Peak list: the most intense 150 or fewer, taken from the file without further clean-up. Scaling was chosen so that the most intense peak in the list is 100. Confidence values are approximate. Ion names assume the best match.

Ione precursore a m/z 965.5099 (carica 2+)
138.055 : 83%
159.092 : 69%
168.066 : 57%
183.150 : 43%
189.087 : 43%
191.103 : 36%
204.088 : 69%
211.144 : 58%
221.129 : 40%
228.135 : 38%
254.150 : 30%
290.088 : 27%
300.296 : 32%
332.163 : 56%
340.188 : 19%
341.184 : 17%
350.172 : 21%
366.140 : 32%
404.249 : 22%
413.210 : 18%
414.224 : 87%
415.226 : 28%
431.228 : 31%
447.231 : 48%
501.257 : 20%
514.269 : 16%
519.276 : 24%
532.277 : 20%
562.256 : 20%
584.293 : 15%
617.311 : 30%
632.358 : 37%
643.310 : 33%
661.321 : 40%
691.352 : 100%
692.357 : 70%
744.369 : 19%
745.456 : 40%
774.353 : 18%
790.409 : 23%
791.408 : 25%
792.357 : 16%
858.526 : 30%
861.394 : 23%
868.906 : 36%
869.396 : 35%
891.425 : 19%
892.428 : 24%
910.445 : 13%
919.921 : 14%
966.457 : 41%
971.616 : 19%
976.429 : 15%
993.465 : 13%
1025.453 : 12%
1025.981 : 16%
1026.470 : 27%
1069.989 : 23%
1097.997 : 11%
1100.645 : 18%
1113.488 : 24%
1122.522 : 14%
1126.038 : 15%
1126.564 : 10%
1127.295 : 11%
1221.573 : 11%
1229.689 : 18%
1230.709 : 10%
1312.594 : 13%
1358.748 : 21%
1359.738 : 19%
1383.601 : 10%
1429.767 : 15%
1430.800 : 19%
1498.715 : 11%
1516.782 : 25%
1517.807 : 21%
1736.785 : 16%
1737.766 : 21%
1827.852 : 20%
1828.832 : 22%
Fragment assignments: 404.25 y4; 519.28 y5; 632.36 y6; 745.46 y7; 858.53 y8; 971.62 y9; 1100.65 y10; 1229.69 y11; 1358.75 y12; 1429.77 y13; 1516.78 y14; 228.14 b2; 501.26 y5-H2O; 159.09 W immonium
Ranking: {"LNWSAEEELLLLDGISK": 0.99}
Molecular formula: C87H140N20O29 | Backbone bonds with an ion: 12 of 16 | Measured neutral mass: 1929.005 Da

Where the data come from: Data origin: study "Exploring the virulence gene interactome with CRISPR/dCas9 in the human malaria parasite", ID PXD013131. The sample analysed here came from Plasmodium falciparum 3D7. Conditions of this sample: strain: 3D7. Cleavage enzyme: trypsin. MS instrument: Q Exactive HF-X | fragmentation: HCD.